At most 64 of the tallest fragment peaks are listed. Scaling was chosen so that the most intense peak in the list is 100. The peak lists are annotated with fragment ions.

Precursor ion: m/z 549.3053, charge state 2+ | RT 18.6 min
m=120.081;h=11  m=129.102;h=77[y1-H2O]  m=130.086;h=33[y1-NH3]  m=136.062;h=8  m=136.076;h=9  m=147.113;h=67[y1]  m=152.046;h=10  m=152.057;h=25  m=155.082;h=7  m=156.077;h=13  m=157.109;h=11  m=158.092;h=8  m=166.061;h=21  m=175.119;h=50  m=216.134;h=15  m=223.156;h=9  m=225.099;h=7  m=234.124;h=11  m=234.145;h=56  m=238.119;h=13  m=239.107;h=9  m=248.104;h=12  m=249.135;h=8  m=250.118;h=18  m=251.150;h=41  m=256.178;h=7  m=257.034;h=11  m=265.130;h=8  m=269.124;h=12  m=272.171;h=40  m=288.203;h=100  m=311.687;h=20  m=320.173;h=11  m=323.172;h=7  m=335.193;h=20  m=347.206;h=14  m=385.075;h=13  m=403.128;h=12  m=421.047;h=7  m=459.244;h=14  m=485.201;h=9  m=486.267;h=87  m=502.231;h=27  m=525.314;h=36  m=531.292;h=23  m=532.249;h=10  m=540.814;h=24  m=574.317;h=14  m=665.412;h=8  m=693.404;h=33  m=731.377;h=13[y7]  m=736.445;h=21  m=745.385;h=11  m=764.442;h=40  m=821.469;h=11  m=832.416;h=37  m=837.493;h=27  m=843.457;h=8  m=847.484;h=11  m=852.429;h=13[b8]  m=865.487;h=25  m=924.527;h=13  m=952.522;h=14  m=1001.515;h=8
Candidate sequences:
#1 RIPNGEANVK: 0.90
Monoisotopic mass: 1096.5989 Da; Precursor mass error: -2.6 ppm; Intensity explained: 15%; Bond coverage: 3 of 9; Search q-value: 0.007; Protein: Serine/threonine-protein kinase STK11 (STK11, Q15831); Position in protein: 87-96; Protein's organism: Homo sapiens

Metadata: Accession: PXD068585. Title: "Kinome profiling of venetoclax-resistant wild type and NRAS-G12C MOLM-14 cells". The sample originates from Homo sapiens. The sample: strain: MOLM-14; material: cells; genotype: NRAS G12C; extract: multiplexed kinase inhibitor bead enrichment. Proteins were cut into peptides with trypsin. MS/MS on Q Exactive HF, fragmentation by HCD.